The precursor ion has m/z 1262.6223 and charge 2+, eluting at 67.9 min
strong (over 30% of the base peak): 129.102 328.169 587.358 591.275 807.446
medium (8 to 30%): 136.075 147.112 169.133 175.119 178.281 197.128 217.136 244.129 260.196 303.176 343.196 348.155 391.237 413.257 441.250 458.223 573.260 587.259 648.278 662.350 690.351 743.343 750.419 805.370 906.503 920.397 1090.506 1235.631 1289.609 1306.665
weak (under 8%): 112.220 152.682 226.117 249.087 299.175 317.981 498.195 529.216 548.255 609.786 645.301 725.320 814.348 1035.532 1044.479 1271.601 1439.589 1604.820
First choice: (fo)-GYVKDVDDGLQAAEEVGYPVMIK (confidence 85%) or other (confidence 15%)
Modifications: formylation on the N-terminus
Theoretical neutral mass: 2523.2203 Da
Intensity explained: 79%
Bonds covered: 16 of 22
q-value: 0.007
Residues the ladder does not order: G1-Y2, K4-D5, G9-L10, A13-E15, P19-V20
Ion assignments: y1 at 147.112, y2 at 260.196, y3 at 391.237, y5 at 587.358, y6 at 750.419, y7 at 807.446, y8 at 906.503, y11 at 1235.631, y12 at 1306.665, y15 at 1604.820, b2 at 249.087, b3 at 348.155, b5 at 591.275, b6 at 690.351, b7 at 805.370, b8 at 920.397, b10 at 1090.506, b11(2+) at 609.786, b12 at 1289.609, b12(2+) at 645.301, y1-18 at 129.102, b5-18 at 573.260, b12-18 at 1271.601, a6 at 662.350, PV-28 internal at 169.133, PV internal at 197.128, KD internal at 244.129, PVM internal at 328.169, VKD internal at 343.196, PVMI internal at 441.250, KDVD internal at 458.223, imm(Y) at 136.075

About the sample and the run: Proteins were cut into peptides with trypsin. The spectra come from Orbitrap Fusion Lumos, and fragmentation was by HCD.